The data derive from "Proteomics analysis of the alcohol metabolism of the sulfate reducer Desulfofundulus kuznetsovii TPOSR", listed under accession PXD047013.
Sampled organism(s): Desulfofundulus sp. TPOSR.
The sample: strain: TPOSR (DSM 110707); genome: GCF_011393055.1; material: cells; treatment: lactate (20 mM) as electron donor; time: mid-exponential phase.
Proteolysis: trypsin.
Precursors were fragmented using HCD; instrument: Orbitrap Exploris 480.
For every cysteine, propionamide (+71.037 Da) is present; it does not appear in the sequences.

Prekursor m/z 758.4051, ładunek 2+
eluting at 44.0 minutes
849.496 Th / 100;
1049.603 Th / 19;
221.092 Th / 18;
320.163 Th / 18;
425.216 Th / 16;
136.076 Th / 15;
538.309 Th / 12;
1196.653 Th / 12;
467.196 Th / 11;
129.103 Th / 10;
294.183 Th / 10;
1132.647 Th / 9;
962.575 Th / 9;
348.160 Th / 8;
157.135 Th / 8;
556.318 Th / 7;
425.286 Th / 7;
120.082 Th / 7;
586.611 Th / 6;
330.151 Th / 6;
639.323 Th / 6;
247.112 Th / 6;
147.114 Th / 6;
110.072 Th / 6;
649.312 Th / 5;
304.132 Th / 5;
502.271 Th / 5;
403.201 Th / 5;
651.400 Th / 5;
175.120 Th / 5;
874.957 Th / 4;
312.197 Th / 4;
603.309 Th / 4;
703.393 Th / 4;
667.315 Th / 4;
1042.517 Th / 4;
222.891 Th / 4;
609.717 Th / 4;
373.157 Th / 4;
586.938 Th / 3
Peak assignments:
- 120.082: immonium F
- 129.103: y1-H2O
- 136.076: immonium Y
- 147.114: y1
- 221.092: b2
- 247.112: int(VM(+15.99))
- 294.183: y2
- 304.132: int(GVM(+15.99))
- 320.163: b3
- 330.151: int(M(+15.99)SI-H2O)
- 348.160: int(M(+15.99)SI)
- 403.201: b4-CH4SO
- 425.216: y3
- 467.196: b4
- 538.309: y4
- 556.318: int(PTLIM)
- 639.323: a6
- 649.312: b6-H2O
- 651.400: y5
- 667.315: b6
- 703.393: int(PTLIMF)
- 849.496: y7
- 962.575: y8
- 1049.603: y9
- 1132.647: y10-CH4SO
- 1196.653: y10
Leading candidate: YGVM(+15.99)SIPTLIMFK
Reliability: 0.99
Chemical formula: C71H114N14O18S2
Calculated monoisotopic mass: 1514.7877 Da
Mass error: +5.2 ppm
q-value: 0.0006
Precursor neutral mass: 1514.796 Da
Residues whose order the peaks leave open: Y1-G2, P7-T8